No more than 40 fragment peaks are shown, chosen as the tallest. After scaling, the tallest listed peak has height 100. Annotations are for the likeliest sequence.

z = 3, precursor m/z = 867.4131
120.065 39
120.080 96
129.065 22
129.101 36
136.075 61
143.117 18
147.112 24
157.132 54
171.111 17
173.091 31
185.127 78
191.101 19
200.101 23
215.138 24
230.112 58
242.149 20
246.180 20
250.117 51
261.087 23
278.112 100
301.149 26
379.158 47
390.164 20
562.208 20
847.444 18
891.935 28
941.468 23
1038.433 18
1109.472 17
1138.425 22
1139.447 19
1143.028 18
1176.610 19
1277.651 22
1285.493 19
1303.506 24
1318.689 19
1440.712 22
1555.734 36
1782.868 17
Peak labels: 147.11 y1 +K; 246.18 y2 +V; 847.44 y8; 1176.61 y11 +DTI; 1277.65 y12 +T; 1440.71 y13 +Y; 1555.73 y14 +D; 1782.87 y16 +NI; 891.94 y16 2+; 941.47 y17 2+ +V; 1143.03 y21 2+; 185.13 b2 +IA; 129.10 y1-H2O; 157.13 a2; 230.11 internal ATG; 136.08 imm. Y
Call: IAMGDC(cam)AVNIDYTDTIDKATGEVK (fairly high)
PTMs: carbamidomethylation on C6 | Error: +1.1 ppm | Matched intensity: 42% | Backbone bonds with an ion: 11 of 23 | Order not fixed by the main ion series: I1-A2, G4-A7, N9-I10, D14-I16, D17-E22

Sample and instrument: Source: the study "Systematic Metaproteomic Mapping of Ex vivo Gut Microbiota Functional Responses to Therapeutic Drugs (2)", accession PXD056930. Protease: trypsin. Spectra were recorded on Orbitrap Exploris 480 using HCD fragmentation.